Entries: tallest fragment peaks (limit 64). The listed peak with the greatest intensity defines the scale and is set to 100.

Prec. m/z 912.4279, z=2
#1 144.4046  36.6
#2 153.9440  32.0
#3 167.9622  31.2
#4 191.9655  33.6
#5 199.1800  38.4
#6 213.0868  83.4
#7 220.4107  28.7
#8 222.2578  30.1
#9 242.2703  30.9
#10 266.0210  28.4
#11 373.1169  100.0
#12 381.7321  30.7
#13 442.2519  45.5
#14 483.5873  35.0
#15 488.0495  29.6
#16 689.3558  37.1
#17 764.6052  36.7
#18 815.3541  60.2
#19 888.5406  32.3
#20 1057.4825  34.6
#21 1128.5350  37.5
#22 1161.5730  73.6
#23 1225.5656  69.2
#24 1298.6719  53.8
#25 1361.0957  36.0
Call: LIPDC(cam)PAELAM(ox)MYQR, probability 45% or LIPDC(cam)PAELAMM(ox)YQR, probability 45%
Positional isomers that this scan does not fully resolve.
Observed mass: 1822.841 Da
What each peak is for the first candidate:
815.3541	y6
1057.4825	y8
1128.5350	y9
1225.5656	y10
1161.5730	y10-CH4SO
199.1800	a2
373.1169	int. PDC(cam)

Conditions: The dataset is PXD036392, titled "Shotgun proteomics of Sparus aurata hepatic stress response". Species: Sparus aurata. Experimental condition: material: liver; trial: net handling; time: 45 days. Cleavage enzyme: trypsin. The mass spectrometer used for acquisition was Q Exactive.